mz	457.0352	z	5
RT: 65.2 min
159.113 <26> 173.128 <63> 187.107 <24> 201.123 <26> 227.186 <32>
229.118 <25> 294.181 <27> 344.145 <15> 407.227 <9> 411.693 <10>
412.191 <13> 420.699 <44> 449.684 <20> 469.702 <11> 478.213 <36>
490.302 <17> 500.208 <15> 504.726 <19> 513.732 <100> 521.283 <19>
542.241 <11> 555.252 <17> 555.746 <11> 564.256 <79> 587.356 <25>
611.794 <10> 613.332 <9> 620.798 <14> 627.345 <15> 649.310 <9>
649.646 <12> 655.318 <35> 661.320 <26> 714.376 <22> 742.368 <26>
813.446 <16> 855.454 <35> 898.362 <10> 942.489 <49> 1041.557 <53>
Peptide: VSLERLDLDLTADSQPPVFK and a potassium ion in place of a proton (+37.956 Da), position not fixed by the fragments
Estimated probability: 0.90
Next best: none in contention
Organism: Homo sapiens
Observed mass: 2280.140 Da
Assigned peaks: 294.181 (y2+), 490.302 (y4+), 587.356 (y5+), 478.213 (y8++), 513.732 (y9++), 564.256 (y10++), 620.798 (y11++), 661.320 (y17+++), 187.107 (b2+), 813.446 (b7+), 407.227 (b7++), 1041.557 (b9+), 521.283 (b9++), 469.702 (y8-NH3++), 504.726 (y9-H2O++), 555.252 (y10-H2O++), 555.746 (y10-NH3++), 611.794 (y11-H2O++), 159.113 (a2+), 173.128 (internal SL-CO), 201.123 (internal SL), 229.118 (internal LD), 344.145 (internal DLD)

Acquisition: Sample source (organism): Homo sapiens. Experimental condition: strain: HEK293T; material: cells; genotype: FLAG-KAP1 overexpression. Protease for the digest: trypsin. Run on Q Exactive, fragmented with HCD.